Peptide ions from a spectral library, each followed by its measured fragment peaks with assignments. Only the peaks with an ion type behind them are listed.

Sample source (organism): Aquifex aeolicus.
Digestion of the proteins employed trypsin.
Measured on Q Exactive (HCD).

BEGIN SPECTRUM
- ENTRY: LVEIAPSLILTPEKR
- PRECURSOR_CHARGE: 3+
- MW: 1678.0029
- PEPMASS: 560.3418
157.097[2] [internal-PS-CO]
167.082[4] [internal-PS-H2O]
169.097[5] [internal-AP]
171.113[22] [internal-TP-CO]
175.119[7] [y1]
185.092[4] [internal-PS]
185.130[2] [internal-IA]
185.165[100] [a2]
197.128[5] [internal-LT-H2O]
199.108[4] [internal-TP]
199.180[23] [internal-LI-CO]
201.124[4] [internal-SL]
213.159[38] [b2]
215.139[19] [internal-LT]
225.124[3] [internal-EI-H2O]
227.103[4] [internal-PE]
227.176[6] [internal-LI]
229.118[9] [internal-VE]
243.134[15] [internal-EI]
256.128[3] [internal-APS]
280.165[9] [internal-PSL-H2O]
298.175[12] [internal-PSL]
303.214[13] [y2]
314.170[4] [internal-EIA]
342.202[14] [b3]
369.216[3] [internal-IAPS]
411.258[8] [internal-PSLI]
413.242[3] [internal-VEIA]
524.342[4] [internal-PSLIL]
526.321[3] [b5]
528.825[4] [y9^2]
529.309[26] [y4]
568.345[4] [y10-H2O^2]
612.869[29] [y11^2]
630.355[28] [y5]
669.412[8] [y12^2]
724.926[5] [y13-H2O^2]
725.421[7] [y13-H2O^2 13C]
733.933[11] [y13^2]
743.441[50] [y6]
856.524[31] [y7]
969.611[8] [y8]
1056.642[11] [y9]
1153.693[34] [y10]
1224.726[7] [y11]
END SPECTRUM
Match confidence: 0.99